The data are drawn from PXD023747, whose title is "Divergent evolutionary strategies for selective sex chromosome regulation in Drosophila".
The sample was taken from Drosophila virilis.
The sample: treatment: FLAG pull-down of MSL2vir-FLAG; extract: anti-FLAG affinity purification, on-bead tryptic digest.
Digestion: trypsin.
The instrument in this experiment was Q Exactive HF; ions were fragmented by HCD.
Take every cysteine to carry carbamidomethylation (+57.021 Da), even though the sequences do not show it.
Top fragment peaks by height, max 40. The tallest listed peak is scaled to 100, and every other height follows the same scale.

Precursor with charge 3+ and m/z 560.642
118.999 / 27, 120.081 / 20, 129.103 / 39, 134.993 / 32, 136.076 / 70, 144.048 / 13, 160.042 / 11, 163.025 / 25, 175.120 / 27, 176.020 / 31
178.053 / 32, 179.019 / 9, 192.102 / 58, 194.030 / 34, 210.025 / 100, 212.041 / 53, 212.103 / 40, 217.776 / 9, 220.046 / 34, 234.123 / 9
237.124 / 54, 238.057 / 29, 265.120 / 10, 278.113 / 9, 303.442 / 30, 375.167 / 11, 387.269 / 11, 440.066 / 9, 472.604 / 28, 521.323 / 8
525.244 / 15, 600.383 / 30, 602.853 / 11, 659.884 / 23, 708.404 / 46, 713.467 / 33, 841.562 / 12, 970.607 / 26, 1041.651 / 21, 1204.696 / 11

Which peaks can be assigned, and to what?
175.12 y1
387.27 y3
600.38 y5
713.47 y6
841.56 y7
970.61 y8
1041.65 y9
521.32 y9++
1204.70 y10
602.85 y10++
659.88 y11++
708.40 y12++
472.60 y12+++
265.12 b2
237.12 a2
375.17 PNY internal
136.08 imm(Y)

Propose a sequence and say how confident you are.
1. YTPNYAEKLNVIVR	0.99